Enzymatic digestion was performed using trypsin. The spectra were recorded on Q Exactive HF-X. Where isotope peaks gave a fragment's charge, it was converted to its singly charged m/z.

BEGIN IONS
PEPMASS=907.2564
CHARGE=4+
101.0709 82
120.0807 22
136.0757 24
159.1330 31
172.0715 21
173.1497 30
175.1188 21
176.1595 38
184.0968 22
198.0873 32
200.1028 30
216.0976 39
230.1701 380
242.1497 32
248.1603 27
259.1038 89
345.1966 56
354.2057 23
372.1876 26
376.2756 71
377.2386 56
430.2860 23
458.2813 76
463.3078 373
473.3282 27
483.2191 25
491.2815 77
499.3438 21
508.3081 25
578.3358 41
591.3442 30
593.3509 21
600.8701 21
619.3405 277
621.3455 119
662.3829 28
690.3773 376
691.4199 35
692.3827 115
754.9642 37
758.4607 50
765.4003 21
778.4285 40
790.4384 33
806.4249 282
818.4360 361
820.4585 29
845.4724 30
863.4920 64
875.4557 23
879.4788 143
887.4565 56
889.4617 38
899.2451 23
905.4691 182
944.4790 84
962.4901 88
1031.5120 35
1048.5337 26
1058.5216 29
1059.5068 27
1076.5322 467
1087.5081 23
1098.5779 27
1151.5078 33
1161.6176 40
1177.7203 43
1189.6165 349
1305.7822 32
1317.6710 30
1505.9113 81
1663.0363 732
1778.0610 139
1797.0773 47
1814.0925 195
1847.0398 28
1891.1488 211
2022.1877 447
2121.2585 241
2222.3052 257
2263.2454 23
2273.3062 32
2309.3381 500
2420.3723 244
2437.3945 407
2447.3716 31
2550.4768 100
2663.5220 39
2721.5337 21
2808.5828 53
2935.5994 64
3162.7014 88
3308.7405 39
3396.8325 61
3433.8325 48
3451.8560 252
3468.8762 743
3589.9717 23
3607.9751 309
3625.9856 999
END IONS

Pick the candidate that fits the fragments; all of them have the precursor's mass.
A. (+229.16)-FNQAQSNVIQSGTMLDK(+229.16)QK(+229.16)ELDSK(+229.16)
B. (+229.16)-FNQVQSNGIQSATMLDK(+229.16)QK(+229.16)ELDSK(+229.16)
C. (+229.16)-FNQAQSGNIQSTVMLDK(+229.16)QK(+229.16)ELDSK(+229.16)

Select C ((+229.16)-FNQAQSGNIQSTVMLDK(+229.16)QK(+229.16)ELDSK(+229.16)). Matched b and y ions per candidate: 21 for A, 16 for B and 29 for C.

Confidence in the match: high
Peak identities:
m/z 3625.9856: prec
m/z 1663.0363: y8
m/z 2309.3381: y14
m/z 1076.5322: b8
m/z 2022.1877: y11
m/z 2437.3945: y15
m/z 230.1701: tag ion
m/z 690.3773: b4
m/z 463.3078: y2
m/z 818.4360: b5
m/z 1189.6165: b9
m/z 619.3405: b3
m/z 2222.3052: y13
m/z 2420.3723: y15-NH3
m/z 2121.2585: y12
m/z 1891.1488: y10
m/z 905.4691: b6
m/z 1778.0610: y9
m/z 2550.4768: y16
m/z 259.1038: int. SGN
m/z 962.4901: b7
m/z 944.4790: b7-H2O
m/z 101.0709: Imm-Q
m/z 491.2815: b2
m/z 376.2756: y1
m/z 2935.5994: b20
m/z 377.2386: b1
m/z 887.4565: b6-H2O
m/z 2808.5828: y19
m/z 1177.7203: y6
m/z 578.3358: y3
m/z 1161.6176: a9
m/z 216.0976: int. QS
m/z 691.4199: y4
m/z 790.4384: a5
m/z 242.1497: int. IQ
m/z 1305.7822: y7
m/z 198.0873: int. QS-H2O
m/z 1317.6710: b10
m/z 591.3442: a3
m/z 200.1028: int. QA
m/z 820.4585: y5
m/z 1058.5216: b8-H2O
m/z 662.3829: a4
m/z 1059.5068: b8-NH3
m/z 1048.5337: a8
m/z 372.1876: int. SGNI
m/z 120.0807: Imm-F
m/z 2721.5337: y18
m/z 172.0715: int. GN